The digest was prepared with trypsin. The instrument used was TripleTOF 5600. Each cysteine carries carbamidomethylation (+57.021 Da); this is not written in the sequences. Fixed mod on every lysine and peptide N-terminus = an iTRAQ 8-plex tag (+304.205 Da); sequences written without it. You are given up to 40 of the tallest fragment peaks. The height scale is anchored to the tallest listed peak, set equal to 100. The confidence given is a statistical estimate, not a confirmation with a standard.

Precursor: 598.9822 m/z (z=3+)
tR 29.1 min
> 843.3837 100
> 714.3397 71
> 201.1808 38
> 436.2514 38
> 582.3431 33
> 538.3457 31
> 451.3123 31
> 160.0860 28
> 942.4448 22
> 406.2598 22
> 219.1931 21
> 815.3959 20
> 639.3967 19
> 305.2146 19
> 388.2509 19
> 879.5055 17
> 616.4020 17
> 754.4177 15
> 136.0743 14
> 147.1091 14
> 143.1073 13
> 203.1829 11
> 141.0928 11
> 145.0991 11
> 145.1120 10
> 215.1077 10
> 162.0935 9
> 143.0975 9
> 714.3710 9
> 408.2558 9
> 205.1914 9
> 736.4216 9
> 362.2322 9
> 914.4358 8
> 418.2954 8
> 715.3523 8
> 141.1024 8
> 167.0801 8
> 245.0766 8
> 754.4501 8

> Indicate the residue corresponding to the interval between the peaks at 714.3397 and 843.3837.
A residue mass of 129.0426, that of glutamate (E), matches the observed gap of 129.0440.

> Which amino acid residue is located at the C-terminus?
Lysine, written K.

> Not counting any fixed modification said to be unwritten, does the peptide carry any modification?
No modification to report.

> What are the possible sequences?
MYDEVVDTSK - 0.99

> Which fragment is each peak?
451.3123,y1+
538.3457,y2+
639.3967,y3+
754.4177,y4+
436.2514,b1+
714.3397,b3+
843.3837,b4+
942.4448,b5+
736.4216,y4-H2O+
408.2558,a1+
245.0766,internal DE
136.0743,imm(Y)

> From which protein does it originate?
Acetoacetyl-CoA synthetase (Aacs, Q9D2R0), residues 76 to 85.